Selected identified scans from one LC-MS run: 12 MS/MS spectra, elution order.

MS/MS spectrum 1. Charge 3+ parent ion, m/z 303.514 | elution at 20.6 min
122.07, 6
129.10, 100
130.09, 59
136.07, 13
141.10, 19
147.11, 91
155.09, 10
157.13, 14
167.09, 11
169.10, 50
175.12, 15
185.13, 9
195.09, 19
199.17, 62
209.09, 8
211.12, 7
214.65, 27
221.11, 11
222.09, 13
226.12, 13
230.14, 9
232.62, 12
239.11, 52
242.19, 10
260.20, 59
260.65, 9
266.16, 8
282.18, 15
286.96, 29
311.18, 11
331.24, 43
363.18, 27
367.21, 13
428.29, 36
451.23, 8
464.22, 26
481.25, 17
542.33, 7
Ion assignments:
147.11,y1+ +K
260.20,y2+ +L
331.24,y3+ +A
428.29,y4+ +P
214.65,y4++
542.33,y5+ +N
239.11,b2+ +TH
367.21,b3+ +K
481.25,b4+ +N
129.10,y1-H2O+
130.09,y1-NH3+
242.19,y2-H2O+
221.11,b2-H2O+
232.62,b4-NH3++
211.12,a2+
141.10,internal-PA-CO
157.13,internal-AL-CO
169.10,internal-PA
185.13,internal-AL
266.16,internal-HK
282.18,internal-PAL
Best candidate: THKNPALK
Probability correct: 99%
Close rivals: none close
Modifications: none
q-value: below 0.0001

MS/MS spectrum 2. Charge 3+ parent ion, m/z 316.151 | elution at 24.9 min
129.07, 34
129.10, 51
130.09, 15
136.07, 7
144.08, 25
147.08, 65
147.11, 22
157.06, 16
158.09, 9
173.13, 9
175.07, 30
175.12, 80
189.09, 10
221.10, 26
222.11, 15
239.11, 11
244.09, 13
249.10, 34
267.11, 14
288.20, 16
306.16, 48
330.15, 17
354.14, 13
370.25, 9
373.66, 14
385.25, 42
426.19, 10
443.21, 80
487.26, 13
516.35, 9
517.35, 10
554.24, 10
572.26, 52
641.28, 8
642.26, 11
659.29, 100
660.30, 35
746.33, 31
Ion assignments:
175.12,y1+ +R
306.16,y2+ +M
443.21,y3+ +H
222.11,y3++
572.26,y4+ +E
659.29,y5+ +S
330.15,y5++
746.33,y6+ +S
373.66,y6++
641.28,b6+
158.09,y1-NH3+
426.19,y3-NH3+
554.24,y4-H2O+
642.26,y5-NH3+
173.13,a2+
354.14,internal-SEH
Best candidate: ISSSEHMR
Probability correct: 99%
Close rivals: none close
Modifications: none
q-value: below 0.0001

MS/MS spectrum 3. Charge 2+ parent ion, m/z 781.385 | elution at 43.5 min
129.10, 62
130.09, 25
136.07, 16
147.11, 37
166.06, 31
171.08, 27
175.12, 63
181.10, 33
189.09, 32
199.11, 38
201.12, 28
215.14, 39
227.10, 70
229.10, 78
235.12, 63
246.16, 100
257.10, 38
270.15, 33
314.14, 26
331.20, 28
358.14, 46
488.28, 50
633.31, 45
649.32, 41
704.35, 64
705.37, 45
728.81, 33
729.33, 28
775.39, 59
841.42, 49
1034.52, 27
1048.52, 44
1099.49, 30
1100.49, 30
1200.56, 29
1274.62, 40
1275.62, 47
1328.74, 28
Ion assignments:
147.11,y1+ +K
331.20,y3+ +PS
633.31,y7+
704.35,y8+ +A
775.39,y9+ +A
1048.52,y12+ +SSV
1274.62,y14+ +PE
189.09,b2+ +TS
129.10,y1-H2O+
130.09,y1-NH3+
171.08,b2-H2O+
270.15,b3-H2O+
314.14,internal-PES
1275.62,y14+ M+1
Best candidate: TSVPESSVAAGTGSPSK
Probability correct: 99%
Close rivals: none close
Modifications: none
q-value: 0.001

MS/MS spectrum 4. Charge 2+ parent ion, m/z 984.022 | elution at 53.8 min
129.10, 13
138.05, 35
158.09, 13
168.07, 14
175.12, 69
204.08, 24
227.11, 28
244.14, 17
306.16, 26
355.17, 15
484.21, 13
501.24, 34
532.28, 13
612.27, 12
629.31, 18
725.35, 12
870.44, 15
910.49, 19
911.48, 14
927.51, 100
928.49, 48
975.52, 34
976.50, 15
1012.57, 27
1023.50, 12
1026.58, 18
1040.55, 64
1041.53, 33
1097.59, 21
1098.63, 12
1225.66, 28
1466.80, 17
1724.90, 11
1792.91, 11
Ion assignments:
175.12,y1+ +R
532.28,y5+
927.51,y9+
1026.58,y10+ +V
1097.59,y11+ +A
1225.66,y12+ +Q
1466.80,y14+ +QI
244.14,b2+ +SR
501.24,b4+ +QE
629.31,b5+ +Q
870.44,b7+ +IQ
1040.55,b9+ +AV
1792.91,b17+
158.09,y1-NH3+
910.49,y9-NH3+
227.11,b2-NH3+
355.17,b3-NH3+
484.21,b4-NH3+
612.27,b5-NH3+
725.35,b6-NH3+
1023.50,b9-NH3+
975.52,prec-NH3++
Best candidate: SRQEQIQAVPIANSQAAR
Probability correct: 99%
Close rivals: none close
Modifications: none
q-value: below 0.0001

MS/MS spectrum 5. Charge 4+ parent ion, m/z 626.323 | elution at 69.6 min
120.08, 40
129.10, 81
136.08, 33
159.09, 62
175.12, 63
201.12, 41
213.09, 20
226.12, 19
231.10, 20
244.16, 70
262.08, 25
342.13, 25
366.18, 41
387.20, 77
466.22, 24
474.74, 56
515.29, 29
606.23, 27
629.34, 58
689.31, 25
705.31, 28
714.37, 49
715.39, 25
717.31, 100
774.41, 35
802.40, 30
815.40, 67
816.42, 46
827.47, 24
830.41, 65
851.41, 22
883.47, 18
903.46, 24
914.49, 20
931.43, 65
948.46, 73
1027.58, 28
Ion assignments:
175.12,y1+ +R
387.20,y3+ +PD
515.29,y4+ +K
629.34,y5+ +N
815.40,y6+ +W
914.49,y7+ +V
1027.58,y8+ +L
366.18,b3+ +DLH
931.43,b8+
466.22,b8++
201.12,a2+
159.09,W immonium
Best candidate: DLHHVDVDKTEVSLVWNKPDR
Probability correct: 90%
Close rivals: none close
Modifications: none
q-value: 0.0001

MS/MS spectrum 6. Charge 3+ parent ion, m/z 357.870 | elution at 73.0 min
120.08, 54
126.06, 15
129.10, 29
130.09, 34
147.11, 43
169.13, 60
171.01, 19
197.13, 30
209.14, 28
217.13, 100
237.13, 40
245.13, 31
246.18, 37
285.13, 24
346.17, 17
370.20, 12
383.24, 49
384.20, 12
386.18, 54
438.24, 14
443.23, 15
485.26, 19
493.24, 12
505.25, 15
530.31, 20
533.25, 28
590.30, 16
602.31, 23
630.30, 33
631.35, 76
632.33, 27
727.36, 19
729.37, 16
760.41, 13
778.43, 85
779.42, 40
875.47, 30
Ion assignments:
147.11,y1+ +K
246.18,y2+ +V
383.24,y3+ +H
530.31,y4+ +F
631.35,y5+ +T
778.43,y6+ +F
875.47,y7+ +P
438.24,y7++
197.13,b2+ +VP
129.10,y1-H2O+
130.09,y1-NH3+
760.41,y6-H2O+
169.13,a2+
209.14,internal-HV-CO
217.13,internal-PF-CO
237.13,internal-HV
245.13,internal-PF
285.13,internal-FH
346.17,internal-PFT
384.20,internal-FHV
386.18,internal-TFH
493.24,internal-PFTF
533.25,internal-FTFH
727.36,internal-PPFTFH
729.37,internal-PFTFHV
120.08,F immonium
Best candidate: VPPFTFHVK
Probability correct: 99%
Close rivals: none close
Modifications: none
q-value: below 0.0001

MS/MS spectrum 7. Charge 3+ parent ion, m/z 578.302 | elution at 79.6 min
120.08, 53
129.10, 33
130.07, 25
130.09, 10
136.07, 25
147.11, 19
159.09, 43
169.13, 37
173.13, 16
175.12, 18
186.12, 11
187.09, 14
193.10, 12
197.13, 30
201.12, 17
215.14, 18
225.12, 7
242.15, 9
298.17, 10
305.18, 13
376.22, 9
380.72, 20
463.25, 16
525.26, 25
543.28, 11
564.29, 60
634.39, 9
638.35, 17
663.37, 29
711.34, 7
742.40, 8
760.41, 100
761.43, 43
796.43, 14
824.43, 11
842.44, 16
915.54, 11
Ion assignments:
147.11,y1+ +K
305.18,y3+ +SA
376.22,y4+ +A
463.25,y5+ +S
564.29,y6+ +T
663.37,y7+ +V
760.41,y8+ +P
380.72,y8++
543.28,b5+
842.44,b7+ +IW
129.10,y1-H2O+
130.09,y1-NH3+
201.12,y2-NH3+
742.40,y8-H2O+
225.12,b2-H2O+
525.26,b5-H2O+
638.35,b6-H2O+
824.43,b7-H2O+
215.14,a2+
169.13,internal-PV-CO
186.12,internal-GK
197.13,internal-PV
298.17,internal-PVT
159.09,W immonium
Best candidate: ELGKDIWMPVTSASAK
Probability correct: 99%
Close rivals: none close
Modifications: none
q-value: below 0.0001

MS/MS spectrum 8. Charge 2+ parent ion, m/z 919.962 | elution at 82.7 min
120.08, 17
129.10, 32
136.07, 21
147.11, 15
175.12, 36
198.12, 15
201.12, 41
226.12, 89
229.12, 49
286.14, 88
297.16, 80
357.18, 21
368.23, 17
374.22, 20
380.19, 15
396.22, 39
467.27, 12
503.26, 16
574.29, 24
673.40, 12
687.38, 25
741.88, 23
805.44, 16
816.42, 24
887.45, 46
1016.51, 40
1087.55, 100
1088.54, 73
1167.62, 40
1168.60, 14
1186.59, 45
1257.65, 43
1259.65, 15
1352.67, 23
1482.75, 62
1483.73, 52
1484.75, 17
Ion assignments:
175.12,y1+ +R
374.22,y3+ +AQ
503.26,y4+ +E
574.29,y5+ +A
687.38,y6+ +L
816.42,y7+ +E
887.45,y8+ +A
1016.51,y9+ +E
1087.55,y10+ +A
1186.59,y11+ +V
1257.65,y12+ +A
1482.75,y14+ +PQ
741.88,y14++
229.12,b2+ +DL
286.14,b3+ +G
357.18,b4+ +A
1168.60,y11-H2O+
201.12,a2+
198.12,internal-PQ-CO
226.12,internal-PQ
297.16,internal-APQ
396.22,internal-PQAV
Best candidate: DLGAPQAVAEAELAEAQR
Probability correct: 99%
Close rivals: none close
Modifications: none
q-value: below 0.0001

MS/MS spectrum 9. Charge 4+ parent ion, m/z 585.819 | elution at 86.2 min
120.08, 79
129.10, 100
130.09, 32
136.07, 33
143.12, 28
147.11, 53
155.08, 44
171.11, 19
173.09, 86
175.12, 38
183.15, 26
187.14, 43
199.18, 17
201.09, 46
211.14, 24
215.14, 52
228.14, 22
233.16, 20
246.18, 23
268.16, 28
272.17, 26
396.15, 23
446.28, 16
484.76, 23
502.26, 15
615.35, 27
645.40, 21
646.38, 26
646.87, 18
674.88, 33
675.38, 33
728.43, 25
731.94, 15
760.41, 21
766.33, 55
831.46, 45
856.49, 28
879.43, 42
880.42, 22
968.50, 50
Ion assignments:
147.11,y1+ +K
246.18,y2+ +V
645.40,y6+
760.41,y7+ +D
831.46,y8+ +A
968.50,y9+ +H
484.76,y9++
646.38,y12++ +PLI
674.88,y13++ +G
201.09,b2+ +AE
766.33,b7+
879.43,b8+ +I
129.10,y1-H2O+
130.09,y1-NH3+
173.09,a2+
143.12,internal-LG-CO
155.08,internal-GP
171.11,internal-LG
183.15,internal-PL-CO
211.14,internal-PL
268.16,internal-LGP
396.15,internal-EEH
675.38,y13++ M+1
Best candidate: AEEEHLGILGPLIHADVGDKVK
Probability correct: 99%
Close rivals: none close
Modifications: none
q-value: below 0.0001

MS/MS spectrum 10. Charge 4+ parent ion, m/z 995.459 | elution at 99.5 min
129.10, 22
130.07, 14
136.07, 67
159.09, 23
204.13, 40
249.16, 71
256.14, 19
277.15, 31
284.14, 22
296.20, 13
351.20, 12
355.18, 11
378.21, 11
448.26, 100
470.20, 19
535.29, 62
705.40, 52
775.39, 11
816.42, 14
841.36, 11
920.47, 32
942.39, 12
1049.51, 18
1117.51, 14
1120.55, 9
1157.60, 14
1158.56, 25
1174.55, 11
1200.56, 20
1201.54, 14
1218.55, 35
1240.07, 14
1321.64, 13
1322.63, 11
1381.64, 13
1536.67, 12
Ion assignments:
204.13,y2+ +GK
351.20,y3+ +F
448.26,y4+ +P
535.29,y5+ +S
705.40,y7+ +GL
920.47,y9+ +SQ
1049.51,y10+ +E
1120.55,y11+ +A
1536.67,y15+
277.15,b2+ +YL
378.21,b3+ +T
1117.51,b9+
1218.55,b10+ +T
129.10,y1-H2O+
816.42,y8-NH3+
1200.56,b10-H2O+
1201.54,b10-NH3+
249.16,a2+
256.14,internal-PW-CO
284.14,internal-PW
355.18,internal-PWA
470.20,internal-PWAD
136.07,Y immonium
159.09,W immonium
Best candidate: YLTLTHNC[Carbamidomethyl]NTPWADNWLVDKGDDEAESQGLSPFGK
Probability correct: 90%
Close rivals: none close
Modifications: carbamidomethylation on C8
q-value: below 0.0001

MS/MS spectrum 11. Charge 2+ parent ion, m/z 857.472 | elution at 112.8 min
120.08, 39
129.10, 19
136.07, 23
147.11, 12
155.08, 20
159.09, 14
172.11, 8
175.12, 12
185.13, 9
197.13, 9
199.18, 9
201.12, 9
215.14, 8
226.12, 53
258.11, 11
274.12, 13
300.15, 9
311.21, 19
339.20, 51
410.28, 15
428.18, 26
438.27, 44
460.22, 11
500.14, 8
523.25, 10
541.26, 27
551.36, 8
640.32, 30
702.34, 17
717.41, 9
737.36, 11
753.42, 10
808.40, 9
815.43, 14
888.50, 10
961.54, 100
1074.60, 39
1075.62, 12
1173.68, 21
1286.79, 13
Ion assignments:
147.11,y1+ +K
717.41,y7+
961.54,y9+ +PF
1074.60,y10+ +I
1173.68,y11+ +V
1286.79,y12+ +L
428.18,b5+
541.26,b6+ +L
640.32,b7+ +V
753.42,b8+ +I
129.10,y1-H2O+
523.25,b6-H2O+
155.08,internal-PG
185.13,internal-AL
226.12,internal-PGA
339.20,internal-PGAL
460.22,internal-PFSGA
120.08,F immonium
Best candidate: SDPGALVIPFSGALELK
Probability correct: 90%
Close rivals: none close
Modifications: none
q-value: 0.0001

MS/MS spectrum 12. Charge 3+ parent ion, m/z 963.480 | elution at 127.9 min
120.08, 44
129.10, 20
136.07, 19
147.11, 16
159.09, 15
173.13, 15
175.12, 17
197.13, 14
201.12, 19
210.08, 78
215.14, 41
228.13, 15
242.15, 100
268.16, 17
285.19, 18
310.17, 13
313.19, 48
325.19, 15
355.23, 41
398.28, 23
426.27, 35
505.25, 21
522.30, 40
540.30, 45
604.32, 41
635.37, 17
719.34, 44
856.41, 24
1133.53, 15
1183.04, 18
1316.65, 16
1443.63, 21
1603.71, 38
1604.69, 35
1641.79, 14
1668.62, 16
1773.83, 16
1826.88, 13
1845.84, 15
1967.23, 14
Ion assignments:
175.12,y1+ +R
505.25,y4+ +GIC[Carbamidomethyl]
604.32,y5+ +V
719.34,y6+ +D
856.41,y7+ +H
1133.53,y9+ +NY
1443.63,y11+ +YF
242.15,b3+ +AGL
355.23,b4+ +L
426.27,b5+ +A
120.08,F immonium
136.07,Y immonium
Best candidate: AGLLAVSALTFAGLC[Carbamidomethyl]YFNYHDVGIC[Carbamidomethyl]R
Probability correct: 90%
Close rivals: none close
Modifications: carbamidomethylation on C15 and carbamidomethylation on C25
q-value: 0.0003

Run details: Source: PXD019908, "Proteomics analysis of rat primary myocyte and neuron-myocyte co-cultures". Sampled organism(s): Rattus norvegicus. The study asks how sympathetic neurons affect cardiomyocyte network dynamics and conduction, using neonatal rat cardiomyocyte monocultures and sympathetic stellate neuron–cardiomyocyte co-cultures. Label-free proteomics compared co-cultures with myocyte monocultures. Only the co-culture runs are in this set. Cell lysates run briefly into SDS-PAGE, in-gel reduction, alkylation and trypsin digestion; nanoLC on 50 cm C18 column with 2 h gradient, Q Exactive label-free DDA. The peptides come from proteins digested with trypsin. Note that the instrument was Q Exactive.